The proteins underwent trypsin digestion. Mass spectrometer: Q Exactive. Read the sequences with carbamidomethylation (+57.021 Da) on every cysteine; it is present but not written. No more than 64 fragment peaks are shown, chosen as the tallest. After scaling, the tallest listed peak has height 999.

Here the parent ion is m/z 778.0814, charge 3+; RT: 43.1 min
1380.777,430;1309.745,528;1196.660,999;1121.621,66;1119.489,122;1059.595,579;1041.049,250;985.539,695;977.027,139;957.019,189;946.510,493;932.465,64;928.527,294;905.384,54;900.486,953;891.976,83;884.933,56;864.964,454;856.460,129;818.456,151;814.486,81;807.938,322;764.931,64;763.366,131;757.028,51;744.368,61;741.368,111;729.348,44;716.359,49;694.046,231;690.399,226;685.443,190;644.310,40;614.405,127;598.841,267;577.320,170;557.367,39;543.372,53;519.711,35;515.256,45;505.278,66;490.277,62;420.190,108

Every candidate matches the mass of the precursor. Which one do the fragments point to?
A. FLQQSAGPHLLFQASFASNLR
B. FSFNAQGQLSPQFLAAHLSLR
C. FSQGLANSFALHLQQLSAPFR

C fits best.

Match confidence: 99%
Identified fragments: 420.190 -> b4, 490.277 -> y4, 515.256 -> b5-H2O, 577.320 -> y5, 598.841 -> y10²⁺, 690.399 -> y6, 807.938 -> y14²⁺, 818.456 -> y7, 856.460 -> y15-NH3²⁺, 864.964 -> y15²⁺, 891.976 -> y16-NH3²⁺, 900.486 -> y16²⁺, 946.510 -> y8, 957.019 -> y17²⁺, 977.027 -> y18-NH3²⁺, 985.539 -> y18²⁺, 1041.049 -> y19-NH3²⁺, 1059.595 -> y9, 1196.660 -> y10, 1309.745 -> y11, 1380.777 -> y12